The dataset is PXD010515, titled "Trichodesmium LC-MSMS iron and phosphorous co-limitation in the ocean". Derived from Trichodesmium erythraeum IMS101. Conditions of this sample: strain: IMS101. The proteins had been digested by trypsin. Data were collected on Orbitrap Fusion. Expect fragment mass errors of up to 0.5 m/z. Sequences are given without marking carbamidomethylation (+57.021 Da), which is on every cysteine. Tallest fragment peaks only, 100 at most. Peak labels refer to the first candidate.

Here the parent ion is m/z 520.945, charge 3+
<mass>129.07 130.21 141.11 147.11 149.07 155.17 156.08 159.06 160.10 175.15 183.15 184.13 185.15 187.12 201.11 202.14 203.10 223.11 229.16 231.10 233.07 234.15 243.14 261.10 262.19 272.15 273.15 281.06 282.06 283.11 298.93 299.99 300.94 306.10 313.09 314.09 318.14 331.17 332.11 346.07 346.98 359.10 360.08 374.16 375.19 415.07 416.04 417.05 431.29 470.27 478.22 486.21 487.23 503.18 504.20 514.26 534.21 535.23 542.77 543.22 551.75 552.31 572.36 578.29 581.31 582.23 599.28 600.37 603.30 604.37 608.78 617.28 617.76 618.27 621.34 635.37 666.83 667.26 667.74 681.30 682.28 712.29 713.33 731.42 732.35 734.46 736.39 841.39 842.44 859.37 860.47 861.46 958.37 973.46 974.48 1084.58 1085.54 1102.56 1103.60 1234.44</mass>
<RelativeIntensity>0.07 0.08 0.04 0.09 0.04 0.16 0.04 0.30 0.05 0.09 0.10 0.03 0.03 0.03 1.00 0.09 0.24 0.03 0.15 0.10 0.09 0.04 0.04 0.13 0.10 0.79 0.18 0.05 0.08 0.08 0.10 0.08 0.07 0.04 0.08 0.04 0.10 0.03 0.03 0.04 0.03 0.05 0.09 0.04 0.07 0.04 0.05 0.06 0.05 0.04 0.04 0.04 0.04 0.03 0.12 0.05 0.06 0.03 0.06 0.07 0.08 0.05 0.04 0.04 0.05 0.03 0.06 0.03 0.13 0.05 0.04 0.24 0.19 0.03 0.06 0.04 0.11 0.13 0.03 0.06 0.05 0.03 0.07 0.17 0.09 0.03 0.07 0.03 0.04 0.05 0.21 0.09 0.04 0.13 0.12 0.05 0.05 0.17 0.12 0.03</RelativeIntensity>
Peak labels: 147.11 is y1+; 375.19 is y3+; 504.20 is y4+; 603.30 is y5+; 731.42 is y6+; 860.47 is y7+; 973.46 is y8+; 1102.56 is y9+; 551.75 is y9++; 617.28 is y10++; 667.26 is y11++; 229.16 is b2+; 129.07 is y1-H2O+; 486.21 is y4-H2O+; 1084.58 is y9-H2O+; 201.11 is a2+; 604.37 is y5+ isotope; 732.35 is y6+ isotope; 861.46 is y7+ isotope; 1103.60 is y9+ isotope
Peptide: DLVMELEKVELDK
Confidence: 0.99
PTMs: none
Explained intensity: 35%
Bonds covered: 10 of 12
Protein match: 3'-5' exonuclease (Tery_1621, Q115C4)
Location: 123-135
Taxon: Trichodesmium erythraeum
Stretches of unproven order: D1-L2, L11-D12